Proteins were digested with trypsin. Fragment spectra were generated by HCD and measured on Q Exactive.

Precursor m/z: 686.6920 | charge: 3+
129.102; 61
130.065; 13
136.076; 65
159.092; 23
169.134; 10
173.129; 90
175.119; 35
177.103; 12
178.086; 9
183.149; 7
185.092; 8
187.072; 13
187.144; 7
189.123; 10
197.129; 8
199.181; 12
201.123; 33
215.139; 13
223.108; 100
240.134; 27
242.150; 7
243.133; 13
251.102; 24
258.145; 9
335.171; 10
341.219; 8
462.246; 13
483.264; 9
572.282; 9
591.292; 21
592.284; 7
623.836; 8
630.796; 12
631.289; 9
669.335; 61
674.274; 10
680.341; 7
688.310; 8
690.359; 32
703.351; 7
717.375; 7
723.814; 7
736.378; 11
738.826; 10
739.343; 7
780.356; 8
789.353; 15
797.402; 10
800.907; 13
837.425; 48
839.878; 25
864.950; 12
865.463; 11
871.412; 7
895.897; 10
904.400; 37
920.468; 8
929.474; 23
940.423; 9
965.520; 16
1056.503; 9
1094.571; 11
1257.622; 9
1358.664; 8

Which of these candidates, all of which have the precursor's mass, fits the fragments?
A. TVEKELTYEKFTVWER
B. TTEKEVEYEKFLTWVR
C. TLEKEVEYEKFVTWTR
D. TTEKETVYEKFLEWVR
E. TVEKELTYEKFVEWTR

TVEKELTYEKFVEWTR, choice E. b and y ions matched in the spectrum: 13 for A, 1 for B, 4 for C, 1 for D and 15 for E.

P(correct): 0.99
Peak identities:
ion	m/z
Imm-Y	136.08
Imm-W	159.09
a2+	173.13
y1+	175.12
int. LT-CO	187.14
int. LT-H2O	197.13
b2+	201.12
int. LT	215.14
int. EK-H2O	240.13
int. EL	243.13
int. EK	258.15
y3+	462.25
y7++	483.26
y4+	591.29
y5+	690.36
y11++	736.38
y12++	800.91
y6+	837.43
y13++	864.95
y14-H2O++	920.47
y14++	929.47
y7+	965.52
y8+	1094.57
y9+	1257.62
y10+	1358.66